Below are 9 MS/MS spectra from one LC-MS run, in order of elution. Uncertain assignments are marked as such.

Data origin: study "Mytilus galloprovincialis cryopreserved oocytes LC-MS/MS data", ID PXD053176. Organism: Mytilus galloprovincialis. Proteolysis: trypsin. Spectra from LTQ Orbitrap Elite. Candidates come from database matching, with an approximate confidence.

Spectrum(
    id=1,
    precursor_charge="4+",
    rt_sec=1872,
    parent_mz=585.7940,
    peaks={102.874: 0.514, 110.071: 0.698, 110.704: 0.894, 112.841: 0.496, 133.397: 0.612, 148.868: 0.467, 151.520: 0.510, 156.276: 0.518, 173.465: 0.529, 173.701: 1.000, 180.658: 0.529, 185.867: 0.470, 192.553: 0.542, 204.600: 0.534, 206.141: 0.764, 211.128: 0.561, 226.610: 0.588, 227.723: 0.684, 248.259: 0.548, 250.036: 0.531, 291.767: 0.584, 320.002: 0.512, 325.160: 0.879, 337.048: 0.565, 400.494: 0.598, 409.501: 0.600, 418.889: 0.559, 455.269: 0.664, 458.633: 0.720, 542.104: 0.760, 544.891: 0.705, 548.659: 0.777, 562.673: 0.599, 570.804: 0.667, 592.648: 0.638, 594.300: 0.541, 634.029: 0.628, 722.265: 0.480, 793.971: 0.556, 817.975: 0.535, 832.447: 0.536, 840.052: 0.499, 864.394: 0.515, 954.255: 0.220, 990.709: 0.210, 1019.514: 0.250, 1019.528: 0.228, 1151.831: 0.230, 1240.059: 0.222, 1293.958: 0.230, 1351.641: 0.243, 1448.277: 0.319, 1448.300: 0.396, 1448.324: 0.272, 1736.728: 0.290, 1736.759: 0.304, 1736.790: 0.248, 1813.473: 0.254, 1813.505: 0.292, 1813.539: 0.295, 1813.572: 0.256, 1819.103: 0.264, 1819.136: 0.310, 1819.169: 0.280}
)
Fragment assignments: none
Best candidate: none found

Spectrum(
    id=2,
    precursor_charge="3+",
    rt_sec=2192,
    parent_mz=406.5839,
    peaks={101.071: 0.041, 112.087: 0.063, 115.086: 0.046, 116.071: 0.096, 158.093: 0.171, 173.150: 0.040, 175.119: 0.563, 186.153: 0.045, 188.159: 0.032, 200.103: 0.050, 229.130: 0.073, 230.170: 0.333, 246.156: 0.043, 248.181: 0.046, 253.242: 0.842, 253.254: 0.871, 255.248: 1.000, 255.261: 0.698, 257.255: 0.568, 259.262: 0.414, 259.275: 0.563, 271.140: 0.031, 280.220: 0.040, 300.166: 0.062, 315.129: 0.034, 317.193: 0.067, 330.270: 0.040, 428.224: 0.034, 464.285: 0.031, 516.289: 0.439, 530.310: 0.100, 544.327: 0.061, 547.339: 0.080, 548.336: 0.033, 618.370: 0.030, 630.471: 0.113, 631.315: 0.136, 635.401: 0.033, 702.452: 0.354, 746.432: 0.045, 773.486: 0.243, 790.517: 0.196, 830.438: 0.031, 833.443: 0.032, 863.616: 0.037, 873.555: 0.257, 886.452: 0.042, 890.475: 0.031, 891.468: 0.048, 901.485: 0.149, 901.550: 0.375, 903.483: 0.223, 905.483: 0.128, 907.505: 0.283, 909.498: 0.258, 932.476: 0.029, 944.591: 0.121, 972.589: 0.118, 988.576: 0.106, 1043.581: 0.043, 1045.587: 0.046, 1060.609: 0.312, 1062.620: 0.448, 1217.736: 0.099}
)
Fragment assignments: 175.119 [y1+], 246.156 [y2+], 317.193 [y3+], 516.289 [y5+], 631.315 [y6+], 702.452 [b2+], 773.486 [b3+], 901.550 [b4+], 972.589 [b5+], 158.093 [y1-NH3+], 229.130 [y2-NH3+], 300.166 [y3-NH3+], 428.224 [y4-NH3+], 873.555 [a4+], 944.591 [a5+], 1217.736 [p+], 271.140 [AQA internal], 315.129 [DAQ internal], 101.071 [imm Q], 112.087 [imm R-NH3], 230.170 [cleaved tag]
Best candidate: (tmt)-K(tmt)DAQAAR
Match probability: 90%
Monoisotopic mass: 1216.7294 Da
Precursor mass error: +0.4 ppm
Intensity explained: 30%
Stretches of unproven order: none

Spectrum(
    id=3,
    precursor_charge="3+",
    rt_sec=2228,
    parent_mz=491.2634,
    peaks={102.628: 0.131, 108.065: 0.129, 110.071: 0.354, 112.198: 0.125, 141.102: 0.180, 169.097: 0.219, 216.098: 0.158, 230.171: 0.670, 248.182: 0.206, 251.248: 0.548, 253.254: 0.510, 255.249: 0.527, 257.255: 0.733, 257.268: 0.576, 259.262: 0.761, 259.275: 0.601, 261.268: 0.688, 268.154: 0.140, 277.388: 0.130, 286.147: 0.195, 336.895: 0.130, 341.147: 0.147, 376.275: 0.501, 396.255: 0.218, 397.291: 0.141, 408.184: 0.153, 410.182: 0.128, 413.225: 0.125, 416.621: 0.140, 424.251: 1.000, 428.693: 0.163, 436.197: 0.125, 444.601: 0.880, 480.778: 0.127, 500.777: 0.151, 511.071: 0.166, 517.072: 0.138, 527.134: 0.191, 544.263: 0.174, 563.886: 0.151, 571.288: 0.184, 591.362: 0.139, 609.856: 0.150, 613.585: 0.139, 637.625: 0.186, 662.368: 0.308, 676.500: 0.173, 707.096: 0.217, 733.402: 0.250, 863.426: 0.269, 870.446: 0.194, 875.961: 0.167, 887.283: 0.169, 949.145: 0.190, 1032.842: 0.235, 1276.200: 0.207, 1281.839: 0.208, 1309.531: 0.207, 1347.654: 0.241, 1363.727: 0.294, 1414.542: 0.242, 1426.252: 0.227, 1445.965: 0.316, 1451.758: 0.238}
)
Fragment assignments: 376.275 [y1+], 662.368 [y4+], 733.402 [y5+], 424.251 [b2+], 571.288 [b3+], 286.147 [b3++], 396.255 [a2+], 110.071 [imm H], 230.171 [cleaved tag]
Best candidate: (tmt)-GHM(ox)APAGDNK(tmt)
Match probability: 40%

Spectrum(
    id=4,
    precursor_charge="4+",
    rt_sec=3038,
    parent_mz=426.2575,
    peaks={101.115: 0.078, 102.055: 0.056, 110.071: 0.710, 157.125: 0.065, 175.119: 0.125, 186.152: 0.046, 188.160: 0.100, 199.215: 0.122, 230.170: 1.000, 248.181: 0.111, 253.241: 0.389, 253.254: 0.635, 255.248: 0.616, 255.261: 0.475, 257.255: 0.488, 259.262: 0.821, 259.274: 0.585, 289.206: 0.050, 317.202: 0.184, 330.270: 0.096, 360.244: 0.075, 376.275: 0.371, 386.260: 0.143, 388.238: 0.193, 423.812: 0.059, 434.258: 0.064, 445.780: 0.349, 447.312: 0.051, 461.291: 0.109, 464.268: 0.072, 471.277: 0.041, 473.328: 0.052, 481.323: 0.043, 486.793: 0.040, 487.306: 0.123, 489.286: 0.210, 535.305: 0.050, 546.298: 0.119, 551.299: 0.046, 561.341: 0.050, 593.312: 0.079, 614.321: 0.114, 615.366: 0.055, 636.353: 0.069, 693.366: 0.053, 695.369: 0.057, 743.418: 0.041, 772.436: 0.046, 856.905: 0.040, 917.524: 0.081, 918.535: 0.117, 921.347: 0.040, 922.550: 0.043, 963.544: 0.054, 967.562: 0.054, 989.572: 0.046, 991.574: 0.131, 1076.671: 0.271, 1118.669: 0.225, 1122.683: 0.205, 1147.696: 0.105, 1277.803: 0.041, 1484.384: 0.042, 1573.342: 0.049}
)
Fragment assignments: 376.275 [y1+], 423.812 [y3++], 481.323 [y4++], 1076.671 [y5+], 317.202 [b1+], 388.238 [b2+], 489.286 [b3+], 471.277 [b3-H2O+], 289.206 [a1+], 360.244 [a2+], 461.291 [a3+], 110.071 [imm H], 230.170 [cleaved tag]
Best candidate: (tmt)-SATHDDIK(tmt)K(tmt)
Match probability: 95%
Monoisotopic mass: 1701.0030 Da
Precursor mass error: -1.2 ppm
Intensity explained: 30%
Stretches of unproven order: I7-K8

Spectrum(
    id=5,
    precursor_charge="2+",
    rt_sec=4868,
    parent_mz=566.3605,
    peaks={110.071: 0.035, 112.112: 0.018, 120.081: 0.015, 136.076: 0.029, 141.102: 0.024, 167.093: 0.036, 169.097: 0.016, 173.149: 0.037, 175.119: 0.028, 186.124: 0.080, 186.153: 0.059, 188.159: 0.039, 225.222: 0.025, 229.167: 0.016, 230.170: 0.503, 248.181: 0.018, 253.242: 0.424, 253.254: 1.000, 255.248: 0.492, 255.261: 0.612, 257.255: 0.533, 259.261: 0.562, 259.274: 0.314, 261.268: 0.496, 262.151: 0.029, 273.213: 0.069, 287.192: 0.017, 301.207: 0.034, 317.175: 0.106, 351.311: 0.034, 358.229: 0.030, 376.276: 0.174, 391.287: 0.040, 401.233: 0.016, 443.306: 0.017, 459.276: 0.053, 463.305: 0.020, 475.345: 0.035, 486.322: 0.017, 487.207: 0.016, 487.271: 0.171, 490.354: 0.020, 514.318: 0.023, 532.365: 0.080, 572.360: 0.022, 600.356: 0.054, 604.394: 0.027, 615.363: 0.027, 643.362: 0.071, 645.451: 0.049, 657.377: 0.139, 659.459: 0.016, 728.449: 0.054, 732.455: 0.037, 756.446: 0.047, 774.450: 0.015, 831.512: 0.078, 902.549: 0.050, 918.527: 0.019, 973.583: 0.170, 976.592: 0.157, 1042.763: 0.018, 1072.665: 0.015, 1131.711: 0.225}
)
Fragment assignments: 376.276 [y1+], 475.345 [y2+], 532.365 [y3+], 645.451 [y4+], 831.512 [y6+], 301.207 [b1+], 358.229 [b2+], 487.271 [b3+], 600.356 [b4+], 657.377 [b5+], 756.446 [b6+], 273.213 [a1+], 459.276 [a3+], 572.360 [a4+], 728.449 [a6+], 1131.711 [p+], 230.170 [cleaved tag]
Best candidate: (tmt)-AGELGVK(tmt)
Match probability: 80%

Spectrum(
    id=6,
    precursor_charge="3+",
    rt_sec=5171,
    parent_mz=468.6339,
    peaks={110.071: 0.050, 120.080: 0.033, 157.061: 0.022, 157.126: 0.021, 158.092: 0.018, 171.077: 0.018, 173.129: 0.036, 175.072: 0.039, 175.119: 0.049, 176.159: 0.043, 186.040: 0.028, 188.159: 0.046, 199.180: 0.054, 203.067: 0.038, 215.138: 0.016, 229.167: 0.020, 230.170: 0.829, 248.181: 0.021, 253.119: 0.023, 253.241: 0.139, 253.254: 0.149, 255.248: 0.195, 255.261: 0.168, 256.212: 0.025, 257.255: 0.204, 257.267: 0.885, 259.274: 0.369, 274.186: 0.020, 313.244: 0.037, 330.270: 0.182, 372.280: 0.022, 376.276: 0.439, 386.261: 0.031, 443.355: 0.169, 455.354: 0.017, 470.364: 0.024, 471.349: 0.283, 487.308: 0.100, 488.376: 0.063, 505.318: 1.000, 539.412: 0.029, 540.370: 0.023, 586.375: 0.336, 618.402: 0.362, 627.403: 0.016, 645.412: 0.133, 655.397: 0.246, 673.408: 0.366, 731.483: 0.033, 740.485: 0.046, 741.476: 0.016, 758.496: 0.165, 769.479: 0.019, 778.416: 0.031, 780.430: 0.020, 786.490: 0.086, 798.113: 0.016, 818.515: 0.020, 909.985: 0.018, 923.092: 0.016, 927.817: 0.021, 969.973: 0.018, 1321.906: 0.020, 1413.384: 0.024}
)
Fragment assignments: 376.276 [y1+], 505.318 [y2+], 618.402 [y3+], 731.483 [y4+], 673.408 [b4+], 786.490 [b5+], 487.308 [y2-H2O+], 655.397 [b4-H2O+], 645.412 [a4+], 758.496 [a5+], 230.170 [cleaved tag]
Best candidate: (tmt)-ITQTLIEK(tmt)
Match probability: 70%

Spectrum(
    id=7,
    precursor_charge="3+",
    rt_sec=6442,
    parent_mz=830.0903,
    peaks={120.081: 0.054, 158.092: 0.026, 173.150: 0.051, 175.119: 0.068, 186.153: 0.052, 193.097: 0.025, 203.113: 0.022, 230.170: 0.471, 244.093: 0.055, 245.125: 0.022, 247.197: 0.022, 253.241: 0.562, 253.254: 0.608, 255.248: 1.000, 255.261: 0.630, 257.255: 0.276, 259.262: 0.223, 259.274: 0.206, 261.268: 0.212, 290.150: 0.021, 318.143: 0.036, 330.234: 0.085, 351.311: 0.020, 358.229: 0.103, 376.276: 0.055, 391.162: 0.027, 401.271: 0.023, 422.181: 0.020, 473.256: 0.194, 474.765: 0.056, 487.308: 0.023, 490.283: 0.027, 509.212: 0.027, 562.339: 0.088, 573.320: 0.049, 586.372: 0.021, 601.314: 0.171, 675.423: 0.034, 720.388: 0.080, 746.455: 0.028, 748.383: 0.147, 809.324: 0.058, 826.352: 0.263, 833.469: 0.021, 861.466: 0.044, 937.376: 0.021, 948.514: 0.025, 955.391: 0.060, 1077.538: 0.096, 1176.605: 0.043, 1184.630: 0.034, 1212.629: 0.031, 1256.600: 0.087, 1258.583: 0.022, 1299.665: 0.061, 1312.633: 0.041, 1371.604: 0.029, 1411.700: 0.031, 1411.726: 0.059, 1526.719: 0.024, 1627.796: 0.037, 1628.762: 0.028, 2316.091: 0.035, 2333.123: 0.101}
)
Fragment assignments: none
Best candidate: no reliable match

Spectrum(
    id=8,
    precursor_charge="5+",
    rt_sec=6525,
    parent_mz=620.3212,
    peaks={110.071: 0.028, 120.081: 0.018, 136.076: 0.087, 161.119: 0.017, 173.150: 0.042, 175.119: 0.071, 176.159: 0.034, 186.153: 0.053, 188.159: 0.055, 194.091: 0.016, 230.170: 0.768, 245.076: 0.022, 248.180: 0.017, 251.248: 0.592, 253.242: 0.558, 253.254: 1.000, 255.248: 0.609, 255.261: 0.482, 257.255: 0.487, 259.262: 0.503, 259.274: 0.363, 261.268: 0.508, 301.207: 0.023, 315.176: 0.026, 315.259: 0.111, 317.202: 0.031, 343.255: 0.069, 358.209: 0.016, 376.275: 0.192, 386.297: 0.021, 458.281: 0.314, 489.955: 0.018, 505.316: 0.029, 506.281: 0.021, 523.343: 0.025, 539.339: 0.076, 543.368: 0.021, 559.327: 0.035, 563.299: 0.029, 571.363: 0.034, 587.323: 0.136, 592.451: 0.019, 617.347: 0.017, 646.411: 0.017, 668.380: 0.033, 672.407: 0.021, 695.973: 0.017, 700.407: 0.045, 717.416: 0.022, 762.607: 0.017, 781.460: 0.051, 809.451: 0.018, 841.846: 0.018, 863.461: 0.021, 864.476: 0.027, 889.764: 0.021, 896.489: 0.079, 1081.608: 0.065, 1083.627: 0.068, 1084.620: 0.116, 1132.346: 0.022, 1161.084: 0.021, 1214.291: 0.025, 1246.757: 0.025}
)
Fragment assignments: none
Best candidate: none found

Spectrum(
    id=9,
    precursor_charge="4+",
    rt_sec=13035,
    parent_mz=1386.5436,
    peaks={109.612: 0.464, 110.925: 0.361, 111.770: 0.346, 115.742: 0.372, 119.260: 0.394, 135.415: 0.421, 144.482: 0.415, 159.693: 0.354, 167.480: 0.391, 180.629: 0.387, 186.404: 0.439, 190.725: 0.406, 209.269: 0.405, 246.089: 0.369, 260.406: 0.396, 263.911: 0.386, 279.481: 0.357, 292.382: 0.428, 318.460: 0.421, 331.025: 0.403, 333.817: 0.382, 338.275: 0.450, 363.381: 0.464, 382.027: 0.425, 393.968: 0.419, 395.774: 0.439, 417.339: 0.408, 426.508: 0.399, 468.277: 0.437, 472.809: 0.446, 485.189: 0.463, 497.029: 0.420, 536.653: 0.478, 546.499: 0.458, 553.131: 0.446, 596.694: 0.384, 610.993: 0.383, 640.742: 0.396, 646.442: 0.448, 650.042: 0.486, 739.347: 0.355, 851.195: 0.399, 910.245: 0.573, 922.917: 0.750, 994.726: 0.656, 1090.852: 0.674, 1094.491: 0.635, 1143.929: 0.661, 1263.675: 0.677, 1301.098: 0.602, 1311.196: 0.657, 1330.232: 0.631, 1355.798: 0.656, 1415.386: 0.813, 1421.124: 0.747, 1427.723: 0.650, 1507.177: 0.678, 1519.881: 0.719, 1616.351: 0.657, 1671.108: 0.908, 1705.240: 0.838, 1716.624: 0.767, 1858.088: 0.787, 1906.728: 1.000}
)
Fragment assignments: 395.774 [y3++]
Best candidate: (tmt)-FYSIVEPINVQWYLFHK(tmt)QITNTSAIVLPTEIEIMIYGK(tmt)K(tmt)
Match probability: 60%
Other contenders: (tmt)-HSSK(tmt)EK(tmt)SVTSEGIVIAVLLILIVVLLVVM(ox)GVYVTQNNQMVSADSR (15%)
The fragments do not clearly separate these candidates.